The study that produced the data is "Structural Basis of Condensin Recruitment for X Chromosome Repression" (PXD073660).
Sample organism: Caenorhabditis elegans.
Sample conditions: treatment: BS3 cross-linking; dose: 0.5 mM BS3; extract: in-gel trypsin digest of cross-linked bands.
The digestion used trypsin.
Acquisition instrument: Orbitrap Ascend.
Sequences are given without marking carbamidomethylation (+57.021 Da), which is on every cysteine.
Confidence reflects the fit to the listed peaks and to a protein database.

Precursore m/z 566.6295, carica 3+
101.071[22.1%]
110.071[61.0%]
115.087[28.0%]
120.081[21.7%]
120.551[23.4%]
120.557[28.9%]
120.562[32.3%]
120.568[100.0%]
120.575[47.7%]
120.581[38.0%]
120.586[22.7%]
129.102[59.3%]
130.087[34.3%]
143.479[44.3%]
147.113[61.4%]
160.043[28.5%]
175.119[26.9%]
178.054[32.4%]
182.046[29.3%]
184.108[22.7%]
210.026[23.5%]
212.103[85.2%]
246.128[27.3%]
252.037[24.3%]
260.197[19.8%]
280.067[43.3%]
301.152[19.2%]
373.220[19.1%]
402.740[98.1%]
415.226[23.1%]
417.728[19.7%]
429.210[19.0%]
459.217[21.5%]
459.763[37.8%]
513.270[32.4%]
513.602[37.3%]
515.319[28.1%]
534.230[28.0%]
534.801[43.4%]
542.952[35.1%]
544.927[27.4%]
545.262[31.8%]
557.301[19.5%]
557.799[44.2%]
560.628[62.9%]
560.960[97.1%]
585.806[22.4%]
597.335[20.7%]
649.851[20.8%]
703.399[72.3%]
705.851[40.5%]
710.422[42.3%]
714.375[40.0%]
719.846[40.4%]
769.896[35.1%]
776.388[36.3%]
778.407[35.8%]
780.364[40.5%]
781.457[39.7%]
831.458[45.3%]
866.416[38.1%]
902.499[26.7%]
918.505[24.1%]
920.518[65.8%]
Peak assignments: 147.113 (y1 +K), 260.197 (y2 +L), 597.335 (y5 +EAH), 710.422 (y6 +L), 781.457 (y7 +A), 918.505 (y8 +H), 459.763 (y8++), 585.806 (y10++ +HN[Deamidated]), 649.851 (y11++ +K), 714.375 (y12++ +E), 778.407 (y13++ +Q), 542.952 (y14+++ +A), 780.364 (b7), 459.217 (b8++ +H), 719.846 (b13++), 776.388 (b14++ +L), 129.102 (y1-H2O), 130.087 (y1-NH3), 705.851 (y12-NH3++), 769.896 (y13-NH3++), 115.087 (a2), 560.628 (p-H2O+++), 560.960 (p-NH3+++), 101.071 (imm. Q), 110.071 (imm. H)
Rank 1: AAQEKHN[Deamidated]HALEAHLK
Probability: 0.98
Also possible: -
Mods: deamidation on N7
Calculated monoisotopic mass: 1696.8645 Da
Precursor error: +1.3 ppm
Matched intensity: 40%
Bonds covered: 11 of 14
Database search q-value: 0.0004
Protein: Chromosome condensation protein dpy-27 (dpy-27, P48996)
Residues: 792-806
Taxon: Caenorhabditis elegans
Residues the ladder does not order: H6-N7, E11-H13